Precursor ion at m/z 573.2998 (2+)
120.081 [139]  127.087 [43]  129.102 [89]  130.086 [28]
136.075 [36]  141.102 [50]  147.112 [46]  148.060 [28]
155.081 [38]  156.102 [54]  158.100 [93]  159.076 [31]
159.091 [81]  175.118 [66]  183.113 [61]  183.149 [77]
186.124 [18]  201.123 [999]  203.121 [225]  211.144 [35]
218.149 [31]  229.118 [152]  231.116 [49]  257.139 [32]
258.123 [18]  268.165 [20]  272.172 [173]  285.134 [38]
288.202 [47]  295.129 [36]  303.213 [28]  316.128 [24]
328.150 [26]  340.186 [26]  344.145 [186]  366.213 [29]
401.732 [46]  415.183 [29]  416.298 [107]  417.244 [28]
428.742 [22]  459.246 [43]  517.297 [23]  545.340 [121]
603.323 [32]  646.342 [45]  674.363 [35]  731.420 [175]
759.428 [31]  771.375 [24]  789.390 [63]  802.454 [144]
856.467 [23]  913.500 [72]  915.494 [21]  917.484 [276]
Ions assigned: 147.112 [y1], 303.213 [y2], 416.298 [y3], 545.340 [y4], 731.420 [y5], 366.213 [y5 2+], 802.454 [y6], 401.732 [y6 2+], 917.484 [y7], 459.246 [y7 2+], 229.118 [b2], 344.145 [b3], 415.183 [b4], 129.102 [y1-H2O], 130.086 [y1-NH3], 201.123 [a2], 258.123 [int AW], 316.128 [int WE], 159.091 [imm W]
Potential peptides:
  DIDAWELRK (confident, 99%)
Modified residues: none
Elemental formula: C51H80N14O16
Precursor error: -2.3 ppm
Share of listed intensity explained: 58%
Cleavages seen: 7 of 8
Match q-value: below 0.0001
From protein: Cytochrome c oxidase subunit 5A, mitochondrial (Cox5a, P12787)
Residues: 60-68
Precursor neutral mass: 1144.585 Da
Peptide ends: one end was not made by the enzyme
Order taken from the database: D1-I2

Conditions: Species: Mus musculus. Experimental condition: material: kidney mitochondrial membranes; genotype: wild type; health: healthy; time: age 4-5 weeks. Peptides were produced with trypsin as the protease. Acquisition: HCD on Q Exactive HF.